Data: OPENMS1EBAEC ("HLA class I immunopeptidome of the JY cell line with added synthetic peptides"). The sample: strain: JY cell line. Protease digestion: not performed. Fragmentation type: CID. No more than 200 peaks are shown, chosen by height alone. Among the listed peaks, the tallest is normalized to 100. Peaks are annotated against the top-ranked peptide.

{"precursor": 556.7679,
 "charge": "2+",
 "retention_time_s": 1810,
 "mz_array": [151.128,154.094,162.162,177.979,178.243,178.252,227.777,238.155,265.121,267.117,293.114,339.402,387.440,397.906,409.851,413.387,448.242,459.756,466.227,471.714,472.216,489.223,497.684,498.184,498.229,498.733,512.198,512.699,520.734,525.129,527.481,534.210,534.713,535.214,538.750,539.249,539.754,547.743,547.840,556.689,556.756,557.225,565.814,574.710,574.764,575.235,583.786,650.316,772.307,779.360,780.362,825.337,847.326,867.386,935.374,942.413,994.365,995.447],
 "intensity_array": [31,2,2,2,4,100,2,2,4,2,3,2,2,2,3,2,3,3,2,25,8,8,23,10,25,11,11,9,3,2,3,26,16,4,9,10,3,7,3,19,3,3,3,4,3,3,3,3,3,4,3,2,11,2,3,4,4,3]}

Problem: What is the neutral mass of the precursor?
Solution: M = (m/z − 1.00728) × 2 = 1111.521 Da.

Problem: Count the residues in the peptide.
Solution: A total of 9 residues.

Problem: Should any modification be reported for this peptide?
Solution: Yes, report oxidation on M6.

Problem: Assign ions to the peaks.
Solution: 650.316 [y5], 779.360 [y6], 942.413 [y7], 471.714 [y7^2+], 867.386 [b7], 995.447 [b8], 498.229 [b8^2+], 489.223 [b8-18^2+], 472.216 [y7^2+ iso1], 498.733 [b8^2+ iso1], 780.362 [y6 iso1]

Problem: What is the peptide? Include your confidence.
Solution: GLYEKM[+15.9949]EQV [99%]

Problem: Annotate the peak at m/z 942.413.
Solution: That's y7 at m/z 942.413, in other words the last 7 residues (YEKMEQV), charge 1+.

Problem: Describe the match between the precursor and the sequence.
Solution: m/z calculated: 556.7683. Resulting error: -0.6 ppm.